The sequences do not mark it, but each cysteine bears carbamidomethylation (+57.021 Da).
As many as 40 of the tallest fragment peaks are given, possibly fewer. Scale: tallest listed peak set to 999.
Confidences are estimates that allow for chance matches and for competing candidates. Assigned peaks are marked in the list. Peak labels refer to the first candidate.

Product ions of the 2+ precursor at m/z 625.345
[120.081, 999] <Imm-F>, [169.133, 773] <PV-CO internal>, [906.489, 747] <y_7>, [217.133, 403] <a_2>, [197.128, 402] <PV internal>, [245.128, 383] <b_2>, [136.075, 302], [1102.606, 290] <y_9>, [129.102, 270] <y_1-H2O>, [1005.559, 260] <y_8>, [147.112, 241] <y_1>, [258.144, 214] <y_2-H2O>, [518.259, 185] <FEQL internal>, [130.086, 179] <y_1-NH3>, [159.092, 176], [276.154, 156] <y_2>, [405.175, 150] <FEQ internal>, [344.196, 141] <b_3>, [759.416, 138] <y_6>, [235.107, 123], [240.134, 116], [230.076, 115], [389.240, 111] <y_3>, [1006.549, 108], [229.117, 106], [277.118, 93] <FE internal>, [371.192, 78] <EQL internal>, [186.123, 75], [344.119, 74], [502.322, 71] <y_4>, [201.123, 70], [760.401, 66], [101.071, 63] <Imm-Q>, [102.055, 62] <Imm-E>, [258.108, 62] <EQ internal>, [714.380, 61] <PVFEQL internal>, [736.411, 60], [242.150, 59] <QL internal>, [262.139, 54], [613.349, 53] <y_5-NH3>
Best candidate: FPVFEQLIEK, probability 99%
Modifications: none | Elemental formula: C61H92N12O16 | Bond coverage: 8 of 9 | Precursor neutral mass: 1248.675 Da | Stretches of unproven order: E5-Q6

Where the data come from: Digest: trypsin. Which instrument? Q Exactive. Where isotope peaks gave a fragment's charge, it was converted to its singly charged m/z.